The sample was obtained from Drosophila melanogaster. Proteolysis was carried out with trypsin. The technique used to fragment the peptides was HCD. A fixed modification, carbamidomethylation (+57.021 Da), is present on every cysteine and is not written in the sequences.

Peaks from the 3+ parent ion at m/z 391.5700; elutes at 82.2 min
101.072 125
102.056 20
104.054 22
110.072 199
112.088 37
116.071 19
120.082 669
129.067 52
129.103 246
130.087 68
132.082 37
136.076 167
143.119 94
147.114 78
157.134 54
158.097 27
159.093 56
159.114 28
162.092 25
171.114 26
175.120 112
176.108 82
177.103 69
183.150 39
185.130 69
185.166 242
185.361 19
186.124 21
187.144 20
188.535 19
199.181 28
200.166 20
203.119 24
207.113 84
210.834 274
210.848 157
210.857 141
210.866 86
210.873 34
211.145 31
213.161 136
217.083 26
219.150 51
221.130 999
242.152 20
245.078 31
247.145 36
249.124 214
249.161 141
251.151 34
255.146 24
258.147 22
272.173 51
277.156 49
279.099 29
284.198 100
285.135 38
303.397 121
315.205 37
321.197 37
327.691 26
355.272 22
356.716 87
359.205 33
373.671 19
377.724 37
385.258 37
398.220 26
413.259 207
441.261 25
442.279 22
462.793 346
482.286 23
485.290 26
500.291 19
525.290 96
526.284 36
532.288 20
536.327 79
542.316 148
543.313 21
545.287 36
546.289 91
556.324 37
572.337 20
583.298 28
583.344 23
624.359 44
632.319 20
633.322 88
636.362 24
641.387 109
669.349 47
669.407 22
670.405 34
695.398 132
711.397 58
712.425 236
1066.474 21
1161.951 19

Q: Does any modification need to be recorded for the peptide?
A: None to report.

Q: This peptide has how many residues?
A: 11 amino acid residues.

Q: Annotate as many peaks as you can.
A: 175.120 is y1 +R, 272.173 is y2 +P, 542.316 is y5 +GGR, 641.387 is y6 +V, 321.197 is y6^2, 712.425 is y7 +A, 356.716 is y7^2, 413.259 is y8^2 +I, 462.793 is y9^2 +V, 536.327 is y10^2 +F, 249.124 is b2 +TF, 255.146 is y2-NH3, 525.290 is y5-NH3, 624.359 is y6-NH3, 695.398 is y7-NH3, 221.130 is a2, 143.119 is internal-AV-CO, 157.134 is internal-IA-CO, 171.114 is internal-AV, 185.130 is internal-IA, 185.166 is internal-VI-CO, 213.161 is internal-VI, 219.150 is internal-FV-CO, 247.145 is internal-FV, 284.198 is internal-VIA, 112.088 is Imm-R-NH3, 120.082 is Imm-F

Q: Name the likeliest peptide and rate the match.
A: {"TFVIAVGGRPR": "99%"}

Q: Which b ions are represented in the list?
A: b2.